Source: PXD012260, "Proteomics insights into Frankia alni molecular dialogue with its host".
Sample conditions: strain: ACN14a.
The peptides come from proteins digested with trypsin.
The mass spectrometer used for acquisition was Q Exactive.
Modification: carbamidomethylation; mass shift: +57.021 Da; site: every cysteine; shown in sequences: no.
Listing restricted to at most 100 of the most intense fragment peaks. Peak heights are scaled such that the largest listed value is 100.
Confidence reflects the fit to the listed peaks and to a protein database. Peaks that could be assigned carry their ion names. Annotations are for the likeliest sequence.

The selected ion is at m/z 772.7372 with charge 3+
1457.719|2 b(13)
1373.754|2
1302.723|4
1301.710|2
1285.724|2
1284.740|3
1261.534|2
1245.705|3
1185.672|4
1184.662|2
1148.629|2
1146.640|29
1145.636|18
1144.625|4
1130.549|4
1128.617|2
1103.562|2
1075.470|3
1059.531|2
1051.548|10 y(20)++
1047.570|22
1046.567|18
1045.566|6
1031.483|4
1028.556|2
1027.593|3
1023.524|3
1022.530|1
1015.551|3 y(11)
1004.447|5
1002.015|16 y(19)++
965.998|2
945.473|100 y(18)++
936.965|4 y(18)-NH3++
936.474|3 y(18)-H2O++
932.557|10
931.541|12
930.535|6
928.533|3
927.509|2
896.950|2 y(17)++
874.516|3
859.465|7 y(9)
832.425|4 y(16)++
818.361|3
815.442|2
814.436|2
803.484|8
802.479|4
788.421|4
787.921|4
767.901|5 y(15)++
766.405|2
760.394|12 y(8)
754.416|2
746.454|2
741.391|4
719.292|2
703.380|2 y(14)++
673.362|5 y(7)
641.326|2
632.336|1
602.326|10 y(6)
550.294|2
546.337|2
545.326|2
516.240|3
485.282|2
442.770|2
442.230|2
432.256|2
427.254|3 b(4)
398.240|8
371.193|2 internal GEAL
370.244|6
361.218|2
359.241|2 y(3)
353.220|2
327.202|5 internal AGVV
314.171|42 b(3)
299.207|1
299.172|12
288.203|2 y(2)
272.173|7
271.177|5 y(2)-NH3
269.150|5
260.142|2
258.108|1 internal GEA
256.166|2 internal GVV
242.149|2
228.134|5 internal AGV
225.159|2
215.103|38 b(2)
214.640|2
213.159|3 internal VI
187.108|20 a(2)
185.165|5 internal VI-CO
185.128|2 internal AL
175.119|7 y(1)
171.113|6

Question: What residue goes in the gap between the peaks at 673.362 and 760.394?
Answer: Observed 87.032, residue mass 87.032, matched to serine (S).

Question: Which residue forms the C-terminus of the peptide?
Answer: R, arginine.

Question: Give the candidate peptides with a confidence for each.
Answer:
1. DVVIPEEERYAGVVSAGGEALR [very likely]

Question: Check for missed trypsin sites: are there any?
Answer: The number of missed sites is 1: after R9.

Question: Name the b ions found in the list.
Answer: b2, b3, b4 and b13.